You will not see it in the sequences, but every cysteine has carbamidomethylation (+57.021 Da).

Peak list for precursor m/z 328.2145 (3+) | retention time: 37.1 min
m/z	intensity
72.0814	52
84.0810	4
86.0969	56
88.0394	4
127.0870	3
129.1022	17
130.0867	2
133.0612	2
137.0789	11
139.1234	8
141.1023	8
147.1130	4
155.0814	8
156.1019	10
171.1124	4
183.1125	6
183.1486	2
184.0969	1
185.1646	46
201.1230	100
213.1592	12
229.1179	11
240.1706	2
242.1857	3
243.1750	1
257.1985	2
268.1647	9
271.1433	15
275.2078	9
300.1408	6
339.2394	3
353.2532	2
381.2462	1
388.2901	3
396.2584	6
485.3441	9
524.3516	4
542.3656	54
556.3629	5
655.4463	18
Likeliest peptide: DIVLGPLKK
P(correct): 99%
Close rivals: none
PTMs: none
Chemical formula: C46H83N11O12
Share of listed intensity explained: 85%
Bonds covered: 7 of 8
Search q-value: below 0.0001
Protein match: C2H2-type domain-containing protein (SMACR_08333, A0A8S8ZIW4)
Location: 323-331
Residues whose order the peaks leave open: D1-I2
Identified fragments: 147.11 [y1]; 275.21 [y2]; 388.29 [y3]; 485.34 [y4]; 243.18 [y4^2]; 542.37 [y5]; 655.45 [y6]; 229.12 [b2]; 129.10 [y1-18]; 130.09 [y1-17]; 257.20 [y2-18]; 88.04 [a1]; 201.12 [a2]; 127.09 [GP-28 internal]; 155.08 [GP internal]; 171.11 [LG internal]; 185.16 [IV-28 internal]; 213.16 [IV internal]; 242.19 [LK internal]; 268.16 [LGP internal]; 339.24 [PLK internal]; 381.25 [LGPL internal]; 396.26 [GPLK internal]; 72.08 [imm. V]; 84.08 [imm. K-17]; 86.10 [imm. L/I]

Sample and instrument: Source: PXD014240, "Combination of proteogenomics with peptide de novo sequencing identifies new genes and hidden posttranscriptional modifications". Organism of origin: Sordaria macrospora. Cleaved with trypsin.